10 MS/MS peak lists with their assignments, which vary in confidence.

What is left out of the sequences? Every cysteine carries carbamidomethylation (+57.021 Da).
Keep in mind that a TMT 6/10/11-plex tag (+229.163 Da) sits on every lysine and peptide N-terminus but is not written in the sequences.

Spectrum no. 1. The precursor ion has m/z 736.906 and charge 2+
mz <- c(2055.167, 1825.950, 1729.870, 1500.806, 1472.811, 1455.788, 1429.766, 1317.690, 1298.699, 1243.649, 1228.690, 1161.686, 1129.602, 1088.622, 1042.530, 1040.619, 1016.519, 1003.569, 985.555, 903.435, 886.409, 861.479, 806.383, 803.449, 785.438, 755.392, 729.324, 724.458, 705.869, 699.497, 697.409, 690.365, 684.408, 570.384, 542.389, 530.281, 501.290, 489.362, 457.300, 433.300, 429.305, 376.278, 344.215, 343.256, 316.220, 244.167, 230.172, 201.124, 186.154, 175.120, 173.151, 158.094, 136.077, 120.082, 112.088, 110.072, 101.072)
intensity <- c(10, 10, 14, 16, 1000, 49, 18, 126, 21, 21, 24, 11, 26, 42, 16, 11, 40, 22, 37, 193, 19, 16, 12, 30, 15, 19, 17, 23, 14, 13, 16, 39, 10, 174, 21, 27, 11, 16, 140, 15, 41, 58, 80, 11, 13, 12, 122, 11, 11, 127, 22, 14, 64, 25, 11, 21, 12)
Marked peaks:
* 175.120 = y1 +R
* 806.383 = y7
* 903.435 = y8 +P
* 1016.519 = y9 +L
* 1129.602 = y10 +L
* 344.215 = b1 +N
* 457.300 = b2 +L
* 570.384 = b3 +L
* 724.458 = b5 +PG
* 1298.699 = b10
* 158.094 = y1-17
* 886.409 = y8-17
* 316.220 = a1
* 429.305 = a2
* 542.389 = a3
* 1472.811 = prec
* 112.088 = Imm-R-17
* 120.082 = Imm-F
* 230.172 = intact tag
Hits:
#1 NLLPGPFNTDR	very strong
Theoretical neutral mass: 1471.7986 Da | Bonds covered: 6 of 10 | Taxon: Cupriavidus necator

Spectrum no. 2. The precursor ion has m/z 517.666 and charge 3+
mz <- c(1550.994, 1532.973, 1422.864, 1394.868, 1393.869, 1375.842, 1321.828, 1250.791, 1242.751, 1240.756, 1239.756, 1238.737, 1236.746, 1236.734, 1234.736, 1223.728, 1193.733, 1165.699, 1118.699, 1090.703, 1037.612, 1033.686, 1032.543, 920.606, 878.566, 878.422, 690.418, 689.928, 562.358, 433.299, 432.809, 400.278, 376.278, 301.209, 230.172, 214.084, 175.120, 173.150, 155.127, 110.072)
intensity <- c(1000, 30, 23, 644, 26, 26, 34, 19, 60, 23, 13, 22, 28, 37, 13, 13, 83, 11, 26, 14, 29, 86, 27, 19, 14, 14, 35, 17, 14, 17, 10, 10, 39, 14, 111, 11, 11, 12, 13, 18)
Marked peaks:
* 376.278 = y1 +K
* 433.299 = y2 +G
* 1250.791 = y7
* 301.209 = b1 +A
* 400.278 = b2 +V
* 1118.699 = b6
* 1090.703 = a6
* 1550.994 = prec
* 230.172 = intact tag
Hits:
#1 AVLKPEGK, carrying a sodium ion in place of a proton (+21.982 Da) at an undetermined site	weak

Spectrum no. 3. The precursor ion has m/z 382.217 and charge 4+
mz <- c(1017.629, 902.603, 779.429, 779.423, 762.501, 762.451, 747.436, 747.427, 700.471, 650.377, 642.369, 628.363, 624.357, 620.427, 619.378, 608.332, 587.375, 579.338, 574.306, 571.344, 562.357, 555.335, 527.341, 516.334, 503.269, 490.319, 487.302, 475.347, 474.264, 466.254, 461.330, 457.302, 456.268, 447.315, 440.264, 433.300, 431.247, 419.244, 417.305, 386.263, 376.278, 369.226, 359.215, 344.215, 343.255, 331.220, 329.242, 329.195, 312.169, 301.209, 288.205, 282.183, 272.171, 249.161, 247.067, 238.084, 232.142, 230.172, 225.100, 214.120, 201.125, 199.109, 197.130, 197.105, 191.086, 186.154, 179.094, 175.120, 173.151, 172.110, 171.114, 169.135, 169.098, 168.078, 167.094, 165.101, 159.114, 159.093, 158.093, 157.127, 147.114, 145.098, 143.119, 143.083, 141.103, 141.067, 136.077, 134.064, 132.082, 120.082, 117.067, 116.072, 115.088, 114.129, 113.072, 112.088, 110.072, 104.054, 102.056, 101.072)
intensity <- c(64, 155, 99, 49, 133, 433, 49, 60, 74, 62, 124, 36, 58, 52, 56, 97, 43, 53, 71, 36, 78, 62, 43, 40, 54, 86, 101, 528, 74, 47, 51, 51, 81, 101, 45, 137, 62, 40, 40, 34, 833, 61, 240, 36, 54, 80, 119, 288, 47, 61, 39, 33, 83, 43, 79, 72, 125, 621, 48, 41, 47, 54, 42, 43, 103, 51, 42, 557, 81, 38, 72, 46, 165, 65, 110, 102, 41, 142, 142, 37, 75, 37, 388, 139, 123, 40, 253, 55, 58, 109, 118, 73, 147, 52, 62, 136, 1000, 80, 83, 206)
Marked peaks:
* 175.120 = y1 +R
* 232.142 = y2 +G
* 329.195 = y3 +P
* 165.101 = y3^2
* 466.254 = y4 +H
* 579.338 = y5 +L
* 650.377 = y6 +A
* 747.427 = y7 +P
* 359.215 = b1 +E
* 456.268 = b2 +P
* 555.335 = b3 +V
* 642.369 = b4 +S
* 779.423 = b5 +H
* 474.264 = b7^2 +PA
* 158.093 = y1-17
* 312.169 = y3-17
* 624.357 = b4-18
* 331.220 = a1
* 527.341 = a3
* 282.183 = internal-PAL
* 419.244 = internal-HPAL
* 102.056 = Imm-E
* 110.072 = Imm-H
* 112.088 = Imm-R-17
* 230.172 = intact tag
Hits:
#1 EPVSHPALHPGR	very strong
Theoretical neutral mass: 1524.8364 Da | Bonds covered: 11 of 11 | Taxon: Cupriavidus necator

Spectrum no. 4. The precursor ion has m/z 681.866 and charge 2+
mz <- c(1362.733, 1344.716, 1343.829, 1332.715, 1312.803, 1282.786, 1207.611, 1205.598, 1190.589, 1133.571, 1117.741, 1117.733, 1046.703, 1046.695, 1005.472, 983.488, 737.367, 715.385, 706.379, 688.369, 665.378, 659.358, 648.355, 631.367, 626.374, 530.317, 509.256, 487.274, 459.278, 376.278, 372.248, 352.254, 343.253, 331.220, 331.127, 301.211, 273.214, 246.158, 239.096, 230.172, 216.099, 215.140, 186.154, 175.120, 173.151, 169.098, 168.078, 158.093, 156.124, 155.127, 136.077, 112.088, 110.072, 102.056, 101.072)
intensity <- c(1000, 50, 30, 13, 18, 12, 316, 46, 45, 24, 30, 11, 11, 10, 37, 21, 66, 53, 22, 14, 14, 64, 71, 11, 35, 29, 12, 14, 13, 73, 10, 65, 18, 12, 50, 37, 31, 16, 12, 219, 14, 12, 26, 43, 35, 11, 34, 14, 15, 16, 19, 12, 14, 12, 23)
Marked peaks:
* 376.278 = y1 +K
* 626.374 = y3 +YS
* 301.211 = b1 +A
* 487.274 = b3 +GE
* 737.367 = b5 +ID(na)
* 273.214 = a1
* 459.278 = a3
* 1362.733 = prec
* 102.056 = Imm-E
* 136.077 = Imm-Y
* 230.172 = intact tag
Hits:
#1 AGEIDYSK + a sodium ion in place of a proton (+21.982 Da) (site open)	weak
#2 LAPDGSLM(ox)SAR	very weak
The evidence is split between these peptides.

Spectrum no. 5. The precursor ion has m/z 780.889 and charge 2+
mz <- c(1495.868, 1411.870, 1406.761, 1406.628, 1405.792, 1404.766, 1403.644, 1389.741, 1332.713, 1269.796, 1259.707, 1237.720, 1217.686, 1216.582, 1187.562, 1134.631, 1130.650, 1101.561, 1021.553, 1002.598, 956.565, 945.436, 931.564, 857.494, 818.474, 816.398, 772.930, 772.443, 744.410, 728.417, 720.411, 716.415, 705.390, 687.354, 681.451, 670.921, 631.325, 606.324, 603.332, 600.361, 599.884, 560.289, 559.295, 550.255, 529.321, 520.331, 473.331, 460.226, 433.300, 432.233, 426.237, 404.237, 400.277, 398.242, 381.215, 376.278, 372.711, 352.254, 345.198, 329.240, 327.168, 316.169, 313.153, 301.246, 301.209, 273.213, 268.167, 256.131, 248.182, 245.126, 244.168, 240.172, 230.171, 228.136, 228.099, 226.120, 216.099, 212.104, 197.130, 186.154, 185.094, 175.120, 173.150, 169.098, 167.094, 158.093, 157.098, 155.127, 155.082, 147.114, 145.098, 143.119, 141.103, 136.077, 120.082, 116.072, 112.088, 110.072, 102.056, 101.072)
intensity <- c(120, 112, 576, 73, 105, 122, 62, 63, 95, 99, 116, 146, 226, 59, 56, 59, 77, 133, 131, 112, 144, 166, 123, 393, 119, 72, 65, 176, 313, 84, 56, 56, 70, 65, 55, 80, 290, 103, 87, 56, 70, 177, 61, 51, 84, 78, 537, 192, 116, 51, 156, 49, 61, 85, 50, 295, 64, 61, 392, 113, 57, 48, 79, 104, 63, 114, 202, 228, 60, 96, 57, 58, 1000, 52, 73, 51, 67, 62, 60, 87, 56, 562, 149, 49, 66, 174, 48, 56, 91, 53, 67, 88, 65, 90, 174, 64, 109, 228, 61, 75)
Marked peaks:
* 175.120 = y1 +R
* 1101.561 = y9
* 1216.582 = y10 +D
* 345.198 = b1 +D
* 460.226 = b2 +D
* 559.295 = b3 +V
* 687.354 = b4 +Q
* 816.398 = b5 +E
* 945.436 = b6 +Q(deam)
* 1187.562 = b8 +LE
* 158.093 = y1-17
* 432.233 = a2
* 101.072 = Imm-Q
* 102.056 = Imm-E
* 112.088 = Imm-R-17
* 230.171 = intact tag
Hits:
#1 DDVQEQ(deam)LEQAR	strong
Theoretical neutral mass: 1559.7630 Da | Bonds covered: 8 of 10 | Taxon: Cupriavidus necator

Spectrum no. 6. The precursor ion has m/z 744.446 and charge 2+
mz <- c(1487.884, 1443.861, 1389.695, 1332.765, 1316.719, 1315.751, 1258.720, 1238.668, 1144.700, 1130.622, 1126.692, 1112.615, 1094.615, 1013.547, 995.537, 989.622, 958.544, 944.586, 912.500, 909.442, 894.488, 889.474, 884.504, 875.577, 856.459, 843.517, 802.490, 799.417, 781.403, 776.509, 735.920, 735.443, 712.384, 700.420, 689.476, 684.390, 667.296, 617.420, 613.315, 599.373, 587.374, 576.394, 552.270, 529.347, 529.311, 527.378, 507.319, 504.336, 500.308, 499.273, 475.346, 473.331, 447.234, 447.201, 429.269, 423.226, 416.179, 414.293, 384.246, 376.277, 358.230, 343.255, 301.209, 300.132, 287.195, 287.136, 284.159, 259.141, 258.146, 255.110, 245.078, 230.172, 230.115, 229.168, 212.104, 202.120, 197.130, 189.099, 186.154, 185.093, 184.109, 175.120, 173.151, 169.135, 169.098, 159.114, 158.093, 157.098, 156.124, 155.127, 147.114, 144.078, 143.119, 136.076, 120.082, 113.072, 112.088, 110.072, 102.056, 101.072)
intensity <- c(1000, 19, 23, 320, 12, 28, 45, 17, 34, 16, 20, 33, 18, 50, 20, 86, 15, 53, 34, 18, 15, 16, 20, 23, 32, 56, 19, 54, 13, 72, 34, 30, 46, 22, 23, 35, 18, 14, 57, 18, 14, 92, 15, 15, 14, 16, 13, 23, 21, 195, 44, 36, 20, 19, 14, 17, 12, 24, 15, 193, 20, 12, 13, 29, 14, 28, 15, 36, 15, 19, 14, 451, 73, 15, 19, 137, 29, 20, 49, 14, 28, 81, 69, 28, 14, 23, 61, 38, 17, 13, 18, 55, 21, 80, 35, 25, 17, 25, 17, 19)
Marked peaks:
* 376.277 = y1 +K
* 475.346 = y2 +V
* 576.394 = y3 +T
* 689.476 = y4 +I
* 776.509 = y5 +S
* 875.577 = y6 +V
* 989.622 = y7 +N
* 384.246 = b2 +PG
* 499.273 = b3 +D
* 613.315 = b4 +N
* 712.384 = b5 +V
* 799.417 = b6 +S
* 912.500 = b7 +I
* 1013.547 = b8 +T
* 1112.615 = b9 +V
* 781.403 = b6-18
* 894.488 = b7-18
* 995.537 = b8-18
* 1094.615 = b9-18
* 684.390 = a5
* 884.504 = a7
* 735.443 = prec-18^2
* 1487.884 = prec
* 416.179 = internal-DNVS
* 230.172 = intact tag
Hits:
#1 PGDNVSITVK	very strong
Theoretical neutral mass: 1486.8761 Da | Bonds covered: 8 of 9 | Taxon: Cupriavidus necator

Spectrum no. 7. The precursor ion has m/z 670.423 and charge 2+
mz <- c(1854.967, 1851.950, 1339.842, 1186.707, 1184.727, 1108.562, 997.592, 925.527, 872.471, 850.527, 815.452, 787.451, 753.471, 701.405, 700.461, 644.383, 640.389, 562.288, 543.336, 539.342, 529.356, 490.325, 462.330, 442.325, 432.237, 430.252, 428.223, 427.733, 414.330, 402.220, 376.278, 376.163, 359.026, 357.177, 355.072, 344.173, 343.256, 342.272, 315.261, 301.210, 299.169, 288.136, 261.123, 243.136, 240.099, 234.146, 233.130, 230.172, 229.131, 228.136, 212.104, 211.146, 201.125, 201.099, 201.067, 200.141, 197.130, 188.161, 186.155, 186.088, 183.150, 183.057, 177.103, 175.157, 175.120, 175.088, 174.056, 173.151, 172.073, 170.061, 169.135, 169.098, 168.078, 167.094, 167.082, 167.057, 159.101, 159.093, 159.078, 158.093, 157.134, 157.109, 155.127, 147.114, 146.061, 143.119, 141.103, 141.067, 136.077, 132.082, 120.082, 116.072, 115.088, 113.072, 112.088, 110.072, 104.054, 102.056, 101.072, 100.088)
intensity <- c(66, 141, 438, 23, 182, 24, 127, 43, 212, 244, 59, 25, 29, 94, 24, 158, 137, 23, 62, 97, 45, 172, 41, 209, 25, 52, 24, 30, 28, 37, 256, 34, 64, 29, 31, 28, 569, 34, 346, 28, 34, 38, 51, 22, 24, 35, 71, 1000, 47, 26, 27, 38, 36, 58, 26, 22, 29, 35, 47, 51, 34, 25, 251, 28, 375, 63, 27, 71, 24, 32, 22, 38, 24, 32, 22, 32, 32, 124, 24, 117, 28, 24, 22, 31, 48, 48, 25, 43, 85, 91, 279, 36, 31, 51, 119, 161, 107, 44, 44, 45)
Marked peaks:
* 376.278 = y1 +K
* 539.342 = y2 +Y
* 640.389 = y3 +T
* 753.471 = y4 +L
* 850.527 = y5 +P
* 997.592 = y6 +F
* 343.256 = b1 +I
* 490.325 = b2 +F
* 700.461 = b4 +PL
* 315.261 = a1
* 462.330 = a2
* 1339.842 = prec
* 120.082 = Imm-F
* 136.077 = Imm-Y
* 230.172 = intact tag
Hits:
#1 IFPLTYK	very strong
Theoretical neutral mass: 1338.8317 Da | Bonds covered: 6 of 6

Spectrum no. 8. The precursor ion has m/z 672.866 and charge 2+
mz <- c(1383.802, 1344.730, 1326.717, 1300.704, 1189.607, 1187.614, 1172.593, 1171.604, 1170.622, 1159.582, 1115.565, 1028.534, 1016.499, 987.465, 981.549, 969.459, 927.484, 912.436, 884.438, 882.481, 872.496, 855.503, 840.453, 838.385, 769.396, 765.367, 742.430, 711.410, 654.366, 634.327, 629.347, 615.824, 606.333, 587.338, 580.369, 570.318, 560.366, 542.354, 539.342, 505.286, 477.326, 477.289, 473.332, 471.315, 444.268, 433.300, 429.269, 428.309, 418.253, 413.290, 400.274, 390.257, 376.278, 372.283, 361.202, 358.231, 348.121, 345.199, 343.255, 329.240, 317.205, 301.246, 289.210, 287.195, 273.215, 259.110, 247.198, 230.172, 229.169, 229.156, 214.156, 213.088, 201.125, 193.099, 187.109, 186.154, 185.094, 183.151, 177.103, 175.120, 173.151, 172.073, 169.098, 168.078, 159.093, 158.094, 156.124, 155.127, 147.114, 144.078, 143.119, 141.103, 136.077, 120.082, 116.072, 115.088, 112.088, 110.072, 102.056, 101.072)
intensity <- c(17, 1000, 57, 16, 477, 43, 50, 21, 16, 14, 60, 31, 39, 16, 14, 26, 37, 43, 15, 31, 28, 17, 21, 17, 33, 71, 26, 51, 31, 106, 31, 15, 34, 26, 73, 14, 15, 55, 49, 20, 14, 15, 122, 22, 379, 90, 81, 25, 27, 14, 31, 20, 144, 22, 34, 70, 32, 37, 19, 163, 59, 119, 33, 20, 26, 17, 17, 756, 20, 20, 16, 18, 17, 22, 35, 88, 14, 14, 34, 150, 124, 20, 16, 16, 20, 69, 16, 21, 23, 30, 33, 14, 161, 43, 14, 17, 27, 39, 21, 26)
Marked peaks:
* 376.278 = y1 +K
* 433.300 = y2 +G
* 580.369 = y3 +F
* 711.410 = y4 +M
* 840.453 = y5 +E
* 927.484 = y6 +S
* 1028.534 = y7 +T
* 317.205 = b1 +S
* 418.253 = b2 +T
* 505.286 = b3 +S
* 634.327 = b4 +E
* 765.367 = b5 +M
* 912.436 = b6 +F
* 969.459 = b7 +G
* 289.210 = a1
* 390.257 = a2
* 477.289 = a3
* 606.333 = a4
* 884.438 = a6
* 1344.730 = prec
* 102.056 = Imm-E
* 120.082 = Imm-F
* 230.172 = intact tag
Hits:
#1 STSEMFGK	strong
Theoretical neutral mass: 1343.7161 Da | Bonds covered: 7 of 7 | Taxon: Cupriavidus necator

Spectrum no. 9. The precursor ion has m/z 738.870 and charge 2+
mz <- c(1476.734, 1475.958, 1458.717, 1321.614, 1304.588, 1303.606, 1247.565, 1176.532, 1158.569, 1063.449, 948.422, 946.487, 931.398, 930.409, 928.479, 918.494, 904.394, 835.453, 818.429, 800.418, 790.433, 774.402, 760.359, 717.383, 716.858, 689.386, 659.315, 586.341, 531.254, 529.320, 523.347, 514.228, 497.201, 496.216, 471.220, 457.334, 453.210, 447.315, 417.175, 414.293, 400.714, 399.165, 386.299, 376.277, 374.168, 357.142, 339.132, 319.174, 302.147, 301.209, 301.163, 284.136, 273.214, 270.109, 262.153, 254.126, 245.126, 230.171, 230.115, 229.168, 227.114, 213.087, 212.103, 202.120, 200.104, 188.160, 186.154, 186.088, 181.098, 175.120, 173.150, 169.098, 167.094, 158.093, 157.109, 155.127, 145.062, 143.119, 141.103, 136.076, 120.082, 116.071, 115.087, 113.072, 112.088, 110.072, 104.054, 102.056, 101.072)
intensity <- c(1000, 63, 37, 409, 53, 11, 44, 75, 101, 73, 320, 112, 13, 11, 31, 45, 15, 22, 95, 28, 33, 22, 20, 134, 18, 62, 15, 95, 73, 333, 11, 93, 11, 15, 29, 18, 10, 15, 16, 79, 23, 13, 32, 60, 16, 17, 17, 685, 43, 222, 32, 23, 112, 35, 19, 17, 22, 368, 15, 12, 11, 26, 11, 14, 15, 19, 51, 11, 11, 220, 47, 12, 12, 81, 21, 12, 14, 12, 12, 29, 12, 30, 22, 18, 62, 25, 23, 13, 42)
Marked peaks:
* 175.120 = y1 +R
* 262.153 = y2 +S
* 319.174 = y3 +G
* 531.254 = y5 +PD
* 659.315 = y6 +Q
* 760.359 = y7 +T
* 948.422 = y9 +GM
* 1063.449 = y10 +D
* 1176.532 = y11 +L
* 301.209 = b1 +A
* 414.293 = b2 +L
* 529.320 = b3 +D
* 586.341 = b4 +G
* 717.383 = b5 +M
* 818.429 = b6 +T
* 946.487 = b7 +Q
* 1158.569 = b9 +PD
* 157.109 = y1-18
* 158.093 = y1-17
* 245.126 = y2-17
* 301.163 = y3-18
* 302.147 = y3-17
* 417.175 = y4-17
* 514.228 = y5-17
* 930.409 = y9-18
* 931.398 = y9-17
* 800.418 = b6-18
* 928.479 = b7-18
* 273.214 = a1
* 386.299 = a2
* 689.386 = a5
* 790.433 = a6
* 918.494 = a7
* 1476.734 = prec
* 145.062 = internal-GS
* 202.120 = internal-TQ-28
* 212.103 = internal-TQ-18
* 213.087 = internal-PD
* 230.115 = internal-TQ
* 270.109 = internal-PDG
* 357.142 = internal-PDGS
* 101.072 = Imm-Q
* 104.054 = Imm-M
* 112.088 = Imm-R-17
* 230.171 = intact tag
Hits:
#1 ALDGMTQPDGSR	very strong
Theoretical neutral mass: 1475.7241 Da | Bonds covered: 10 of 11 | Taxon: Cupriavidus necator

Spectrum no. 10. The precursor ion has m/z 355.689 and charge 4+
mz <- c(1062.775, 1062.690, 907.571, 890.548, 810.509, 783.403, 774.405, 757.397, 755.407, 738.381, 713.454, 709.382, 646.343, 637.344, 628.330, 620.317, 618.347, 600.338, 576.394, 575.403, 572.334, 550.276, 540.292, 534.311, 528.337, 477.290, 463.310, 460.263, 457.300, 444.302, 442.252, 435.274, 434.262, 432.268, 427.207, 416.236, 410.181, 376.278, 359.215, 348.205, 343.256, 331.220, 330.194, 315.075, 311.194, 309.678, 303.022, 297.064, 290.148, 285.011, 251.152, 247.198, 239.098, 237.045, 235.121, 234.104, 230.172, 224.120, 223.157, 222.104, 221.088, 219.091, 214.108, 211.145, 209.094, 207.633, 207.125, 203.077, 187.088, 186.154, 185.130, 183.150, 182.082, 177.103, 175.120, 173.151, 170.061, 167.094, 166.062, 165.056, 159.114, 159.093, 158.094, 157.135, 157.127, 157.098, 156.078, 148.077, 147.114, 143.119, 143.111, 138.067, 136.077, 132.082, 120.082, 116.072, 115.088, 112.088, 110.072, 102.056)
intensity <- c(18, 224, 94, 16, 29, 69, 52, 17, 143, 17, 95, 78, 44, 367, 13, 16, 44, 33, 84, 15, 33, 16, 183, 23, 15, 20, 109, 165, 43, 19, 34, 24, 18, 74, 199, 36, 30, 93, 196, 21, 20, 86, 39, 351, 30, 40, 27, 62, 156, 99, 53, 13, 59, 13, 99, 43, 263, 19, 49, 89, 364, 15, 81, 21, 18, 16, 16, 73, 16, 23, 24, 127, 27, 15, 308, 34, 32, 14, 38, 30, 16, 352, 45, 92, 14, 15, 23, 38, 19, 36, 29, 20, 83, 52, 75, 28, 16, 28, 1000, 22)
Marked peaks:
* 175.120 = y1 +R
* 290.148 = y2 +D
* 427.207 = y3 +H
* 214.108 = y3^2
* 540.292 = y4 +L
* 637.344 = y5 +P
* 774.405 = y6 +H
* 359.215 = b1 +E
* 460.263 = b2 +T
* 646.343 = b3 +W
* 783.403 = b4 +H
* 158.094 = y1-17
* 410.181 = y3-17
* 620.317 = y5-17
* 442.252 = b2-18
* 628.330 = b3-18
* 331.220 = a1
* 432.268 = a2
* 618.347 = a3
* 755.407 = a4
* 183.150 = internal-PL-28
* 207.125 = internal-HP-28
* 211.145 = internal-PL
* 223.157 = internal-LH-28
* 235.121 = internal-HP
* 251.152 = internal-LH
* 348.205 = internal-HPL
* 102.056 = Imm-E
* 110.072 = Imm-H
* 112.088 = Imm-R-17
* 159.093 = Imm-W
* 230.172 = intact tag
Hits:
#1 ETWHPLHDR	very strong
Theoretical neutral mass: 1418.7258 Da | Bonds covered: 8 of 8 | Taxon: Cupriavidus necator

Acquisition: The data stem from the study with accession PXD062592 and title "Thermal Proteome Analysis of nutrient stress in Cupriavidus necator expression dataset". The sample originates from Cupriavidus necator H16. Proteins were digested with trypsin. For these measurements the instrument was Q Exactive. Fragments with a clear isotope pattern were recalculated as singly charged ions.